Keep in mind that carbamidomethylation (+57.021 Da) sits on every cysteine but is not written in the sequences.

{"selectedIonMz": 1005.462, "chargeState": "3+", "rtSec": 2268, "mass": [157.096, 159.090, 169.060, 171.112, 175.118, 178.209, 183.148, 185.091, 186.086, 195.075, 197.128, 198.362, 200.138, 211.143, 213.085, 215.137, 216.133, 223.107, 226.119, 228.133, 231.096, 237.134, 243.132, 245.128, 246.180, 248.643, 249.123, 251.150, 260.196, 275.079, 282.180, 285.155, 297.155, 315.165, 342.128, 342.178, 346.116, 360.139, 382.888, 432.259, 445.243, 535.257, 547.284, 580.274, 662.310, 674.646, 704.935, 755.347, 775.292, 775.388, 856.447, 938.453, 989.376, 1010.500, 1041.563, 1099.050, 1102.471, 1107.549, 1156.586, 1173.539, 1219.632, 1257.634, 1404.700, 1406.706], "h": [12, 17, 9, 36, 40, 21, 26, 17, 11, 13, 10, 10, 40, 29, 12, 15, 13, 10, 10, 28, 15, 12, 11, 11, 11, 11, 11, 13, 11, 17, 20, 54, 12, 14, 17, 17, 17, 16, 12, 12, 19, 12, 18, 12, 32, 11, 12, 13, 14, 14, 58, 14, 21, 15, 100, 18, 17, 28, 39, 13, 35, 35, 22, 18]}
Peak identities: 246.180: y2 | 432.259: y3 | 547.284: y4 | 662.310: y5 | 775.388: y6 | 938.453: y7 | 1219.632: y10 | 231.096: b2 | 360.139: b3 | 989.376: b8 | 1102.471: b9 | 213.085: b2-H2O | 342.128: b3-H2O | 159.090: imm. W
Shortlist:
* ETEYEAEHIEDAYSKPLAYIN[Deamidated]DWVK | strong, 90%
Modifications: deamidation on N21 | Elemental formula: C137H196N30O47 | Monoisotopic mass: 3013.3869 Da | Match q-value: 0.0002 | Source protein: Beta-lactamase domain protein (Fjoh_4881, A5FA92) | Residues: 386-410 | Taxon: Flavobacterium johnsoniae | Observed mass: 3013.364 Da | Order not fixed by the main ion series: E1-T2, Y4-H8, E10-K15, P16-A18, V24-K25

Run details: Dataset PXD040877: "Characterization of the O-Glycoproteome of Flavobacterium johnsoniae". The analysed material came from Flavobacterium johnsoniae UW101. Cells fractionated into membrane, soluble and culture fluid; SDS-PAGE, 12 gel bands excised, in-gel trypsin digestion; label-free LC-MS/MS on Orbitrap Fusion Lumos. Sample conditions: strain: UW101; material: soluble fraction; extract: SDS-PAGE gel bands, trypsin digest. Peptides were generated by digestion with trypsin. Acquisition was done on Orbitrap Fusion Lumos.